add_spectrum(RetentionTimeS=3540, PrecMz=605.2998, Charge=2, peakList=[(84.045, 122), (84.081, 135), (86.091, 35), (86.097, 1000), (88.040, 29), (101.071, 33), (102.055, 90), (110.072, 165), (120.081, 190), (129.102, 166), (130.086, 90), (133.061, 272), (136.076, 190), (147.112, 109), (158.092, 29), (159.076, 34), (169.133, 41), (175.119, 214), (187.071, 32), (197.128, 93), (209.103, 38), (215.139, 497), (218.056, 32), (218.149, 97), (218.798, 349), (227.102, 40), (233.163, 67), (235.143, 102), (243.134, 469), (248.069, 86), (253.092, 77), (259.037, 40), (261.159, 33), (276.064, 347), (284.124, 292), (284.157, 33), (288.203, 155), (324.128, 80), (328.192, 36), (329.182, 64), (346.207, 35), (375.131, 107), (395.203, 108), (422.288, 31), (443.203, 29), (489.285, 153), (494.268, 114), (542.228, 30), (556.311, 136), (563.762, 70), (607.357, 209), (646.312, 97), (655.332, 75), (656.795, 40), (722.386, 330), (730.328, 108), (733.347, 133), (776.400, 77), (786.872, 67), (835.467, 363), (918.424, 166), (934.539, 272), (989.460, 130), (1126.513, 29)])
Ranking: {"DC[+57.0215]VIDLVGYR": "99%"}
Mods: carbamidomethylation on C2 | Molecular formula: C52H84N14O17S | Theoretical neutral mass: 1208.5860 Da | Mass error: -0.8 ppm | Explained intensity: 38% | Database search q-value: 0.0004 | Organism: Drosophila melanogaster | Neutral mass: 1208.585 Da | Order not shown by the fragments: D1-C2, G8-Y9
Ion assignments: 86.097: immonium L/I; 88.040: a1; 136.076: immonium Y; 158.092: y1-NH3; 175.119: y1; 248.069: a2; 276.064: b2; 375.131: b3; 395.203: y3; 494.268: y4; 607.357: y5; 722.386: y6; 835.467: y7; 934.539: y8

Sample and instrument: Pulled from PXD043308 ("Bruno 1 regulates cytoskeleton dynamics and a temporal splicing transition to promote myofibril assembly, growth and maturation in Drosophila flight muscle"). Sample species: Drosophila melanogaster. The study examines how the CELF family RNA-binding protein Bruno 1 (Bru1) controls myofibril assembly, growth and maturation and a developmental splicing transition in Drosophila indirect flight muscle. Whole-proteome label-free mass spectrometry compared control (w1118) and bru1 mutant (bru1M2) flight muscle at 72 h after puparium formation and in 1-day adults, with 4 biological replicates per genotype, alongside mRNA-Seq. Experimental condition: material: flight muscle. Cleavage enzyme: trypsin. Fragmentation by HCD; spectra measured on Q Exactive HF.